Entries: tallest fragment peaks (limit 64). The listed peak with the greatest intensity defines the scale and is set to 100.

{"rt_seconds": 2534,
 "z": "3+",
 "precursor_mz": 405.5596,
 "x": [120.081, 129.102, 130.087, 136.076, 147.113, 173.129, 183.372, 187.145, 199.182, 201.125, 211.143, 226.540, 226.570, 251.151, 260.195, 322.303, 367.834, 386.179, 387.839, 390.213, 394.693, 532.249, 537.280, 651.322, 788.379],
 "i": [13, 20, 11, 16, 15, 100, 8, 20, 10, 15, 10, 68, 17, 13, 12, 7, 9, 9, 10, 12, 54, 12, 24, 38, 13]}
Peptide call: SLLLHNFGTGR (confidence 0.99)
Molecular formula: C54H87N17O15 | Monoisotopic mass: 1213.6568 Da | Backbone bonds with an ion: 5 of 10 | Precursor neutral mass: 1213.657 Da | Order not fixed by the main ion series: S1-L2, G8-R11
Ion assignments:
  120.081 imm F
  173.129 a2
  201.125 b2
  251.151 LH internal
  386.179 y7-NH3++
  390.213 y4
  394.693 y7++
  537.280 y5
  651.322 y6
  788.379 y7

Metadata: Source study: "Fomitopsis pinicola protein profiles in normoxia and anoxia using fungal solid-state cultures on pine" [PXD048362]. Sample from Fomitopsis pinicola. Proteins run briefly into SDS-PAGE, excised as a single band, trypsin digested; peptides analysed by LC-MS/MS on an Orbitrap (Q-Exactive HF / Exploris 480). The sample was digested using trypsin. The mass spectrometer used for acquisition was Orbitrap Exploris 480.